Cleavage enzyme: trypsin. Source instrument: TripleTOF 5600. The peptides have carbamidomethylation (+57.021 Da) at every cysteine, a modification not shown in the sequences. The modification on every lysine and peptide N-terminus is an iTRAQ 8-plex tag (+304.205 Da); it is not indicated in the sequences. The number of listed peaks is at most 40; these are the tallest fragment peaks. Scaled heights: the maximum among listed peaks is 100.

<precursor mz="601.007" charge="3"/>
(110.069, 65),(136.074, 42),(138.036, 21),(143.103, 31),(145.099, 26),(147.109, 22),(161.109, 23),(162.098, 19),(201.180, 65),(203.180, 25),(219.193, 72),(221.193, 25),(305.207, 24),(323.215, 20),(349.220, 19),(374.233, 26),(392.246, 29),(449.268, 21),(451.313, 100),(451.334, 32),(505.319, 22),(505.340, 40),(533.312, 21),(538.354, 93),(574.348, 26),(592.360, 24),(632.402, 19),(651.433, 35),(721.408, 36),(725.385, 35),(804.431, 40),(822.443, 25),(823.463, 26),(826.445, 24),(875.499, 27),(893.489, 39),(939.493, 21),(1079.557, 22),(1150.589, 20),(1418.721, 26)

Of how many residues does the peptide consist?
The peptide has 12 residues.

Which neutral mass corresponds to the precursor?
1799.999 Da, calculated as (m/z − 1.00728) × 3.

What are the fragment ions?
451.313 = y1 +K; 538.354 = y2 +S; 651.433 = y3 +L; 392.246 = b1 +S; 505.319 = b2 +I; 592.360 = b3 +S; 721.408 = b4 +E; 822.443 = b5 +T; 893.489 = b6 +A; 1079.557 = b8 +AD; 1150.589 = b9 +A; 574.348 = b3-H2O; 804.431 = b5-H2O

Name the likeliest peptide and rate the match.
SISETAADALSK (secure)

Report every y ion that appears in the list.
y1, y2 and y3.

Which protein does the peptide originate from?
Protoporphyrinogen oxidase (Ahy_B09g096138, A0A444XIS0), residues 363 to 374.

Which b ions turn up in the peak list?
b1, b2, b3, b4, b5, b6, b8 and b9.

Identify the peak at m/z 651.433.
The peak at m/z 651.433 belongs to y3, i.e. the last 3 residues (LSK), charge 1+.